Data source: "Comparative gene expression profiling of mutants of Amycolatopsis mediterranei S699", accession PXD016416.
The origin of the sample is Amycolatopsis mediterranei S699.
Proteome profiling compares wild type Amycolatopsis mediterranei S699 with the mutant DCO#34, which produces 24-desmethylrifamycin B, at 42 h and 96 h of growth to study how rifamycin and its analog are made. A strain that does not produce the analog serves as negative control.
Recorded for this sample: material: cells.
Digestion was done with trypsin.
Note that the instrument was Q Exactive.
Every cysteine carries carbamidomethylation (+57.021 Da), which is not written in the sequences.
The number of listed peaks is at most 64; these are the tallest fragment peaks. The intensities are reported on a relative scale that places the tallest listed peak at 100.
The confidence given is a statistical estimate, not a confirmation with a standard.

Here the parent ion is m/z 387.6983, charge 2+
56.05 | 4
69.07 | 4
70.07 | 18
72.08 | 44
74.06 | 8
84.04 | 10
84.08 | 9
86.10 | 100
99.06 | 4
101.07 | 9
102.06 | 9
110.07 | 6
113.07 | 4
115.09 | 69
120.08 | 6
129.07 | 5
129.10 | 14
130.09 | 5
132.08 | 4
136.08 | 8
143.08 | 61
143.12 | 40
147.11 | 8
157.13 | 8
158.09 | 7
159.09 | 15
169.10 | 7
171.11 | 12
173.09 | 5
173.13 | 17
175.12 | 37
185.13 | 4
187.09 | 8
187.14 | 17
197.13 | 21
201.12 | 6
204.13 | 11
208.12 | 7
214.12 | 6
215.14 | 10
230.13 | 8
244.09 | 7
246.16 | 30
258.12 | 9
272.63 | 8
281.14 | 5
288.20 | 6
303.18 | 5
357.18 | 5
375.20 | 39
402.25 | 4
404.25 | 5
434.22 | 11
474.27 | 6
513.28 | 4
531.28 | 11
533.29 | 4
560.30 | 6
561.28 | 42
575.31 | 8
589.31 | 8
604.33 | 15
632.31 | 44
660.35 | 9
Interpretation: AAAWEAR
Est. probability: 99%
Mods: none | Calculated monoisotopic mass: 773.3820 Da | Mass error: +0.0 ppm | Matched intensity: 40% | Backbone bonds with an ion: 5 of 6 | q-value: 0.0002 | From protein: Coenzyme F420-dependent N5,N10-methenyltetrahydromethanopterin reductase (RAM_30115, A0A9R0P1C6) | Taxon: Amycolatopsis mediterranei | Observed mass: 773.382 Da
Marked peaks: {"E-H2O immonium": 84.04, "E immonium": 102.06, "a2": 115.09, "b2": 143.08, "y1-NH3": 158.09, "W immonium": 159.09, "y1": 175.12, "b3": 214.12, "y2": 246.16, "y4-NH3^2": 272.63, "y4^2": 281.14, "y3": 375.20, "y4": 561.28, "y5": 632.31}